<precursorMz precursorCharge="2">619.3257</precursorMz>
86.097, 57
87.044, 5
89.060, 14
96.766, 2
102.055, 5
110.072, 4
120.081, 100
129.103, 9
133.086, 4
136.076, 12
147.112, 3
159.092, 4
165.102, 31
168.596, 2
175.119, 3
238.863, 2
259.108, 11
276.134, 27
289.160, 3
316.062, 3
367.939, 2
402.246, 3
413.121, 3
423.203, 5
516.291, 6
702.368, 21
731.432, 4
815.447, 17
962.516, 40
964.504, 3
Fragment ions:
mz,ion
175.119,y1+
289.160,y3+
402.246,y4+
516.291,y5+
702.368,y6+
815.447,y7+
962.516,y8+
276.134,b2+
423.203,b3+
259.108,b2-NH3+
86.097,L/I immonium
120.081,F immonium
159.092,W immonium
ID: FQFLWNLGGR - very high
Theoretical neutral mass: 1236.6404 Da | Precursor error: -2.8 ppm | Explained intensity: 73% | Backbone bonds with an ion: 7 of 9 | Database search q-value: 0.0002 | Order taken from the database: F1-Q2

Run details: Sample details: organism: Helicobacter pylori. Peptides were produced with trypsin as the protease.